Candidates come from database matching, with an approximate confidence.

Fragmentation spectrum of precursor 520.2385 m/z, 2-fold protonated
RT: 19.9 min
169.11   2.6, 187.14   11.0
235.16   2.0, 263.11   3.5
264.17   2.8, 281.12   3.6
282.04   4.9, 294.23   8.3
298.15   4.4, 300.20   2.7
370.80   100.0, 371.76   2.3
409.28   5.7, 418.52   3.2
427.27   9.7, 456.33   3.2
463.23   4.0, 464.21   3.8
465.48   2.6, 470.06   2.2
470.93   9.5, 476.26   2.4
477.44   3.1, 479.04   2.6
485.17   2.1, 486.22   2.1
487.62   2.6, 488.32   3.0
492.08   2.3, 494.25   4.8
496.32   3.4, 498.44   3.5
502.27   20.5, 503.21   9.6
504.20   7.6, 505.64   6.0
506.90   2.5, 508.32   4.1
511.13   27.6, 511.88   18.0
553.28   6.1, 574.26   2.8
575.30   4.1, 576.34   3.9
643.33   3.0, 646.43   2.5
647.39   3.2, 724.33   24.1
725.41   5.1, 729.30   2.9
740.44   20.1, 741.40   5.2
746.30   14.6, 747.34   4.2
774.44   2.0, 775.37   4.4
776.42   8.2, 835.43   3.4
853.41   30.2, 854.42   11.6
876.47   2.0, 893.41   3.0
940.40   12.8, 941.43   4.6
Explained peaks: 169.11 = b_2-H2O, 187.14 = b_2, 294.23 = y_2, 298.15 = b_3-H2O, 409.28 = y_3, 427.27 = y_8^2, 470.93 = y_9^2, 496.32 = y_4, 511.13 = precursor-H2O^2, 553.28 = y_5, 724.33 = y_7, 725.41 = y_7 M+1, 729.30 = b_8-NH3, 746.30 = b_8, 747.34 = b_8 M+1, 835.43 = y_8-H2O, 853.41 = y_8, 854.42 = y_8 M+1, 876.47 = b_9-NH3, 893.41 = b_9, 940.40 = y_9, 941.43 = y_9 M+1
Top hit: VSEGNGSDFK - 0.99
PTMs: none
Elemental formula: C43H66N12O18
Theoretical neutral mass: 1038.4618 Da
Precursor mass error: +0.6 ppm
Share of listed intensity explained: 41%
Bond coverage: 8 of 9
Stretches of unproven order: G4-N5

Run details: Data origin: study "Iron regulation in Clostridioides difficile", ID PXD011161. Sample origin: Clostridioides difficile 050-P50-2011. Experimental condition: material: cells (cytoplasmic proteome); genotype: wild type; treatment: high iron; dose: 15 µM iron; time: exponential growth phase; medium: Clostridium difficile minimal medium (CDMM). Proteins were cut into peptides with trypsin. Setup: LTQ Orbitrap Elite, CID. Fragment masses are of low resolution, good to about 0.5 m/z.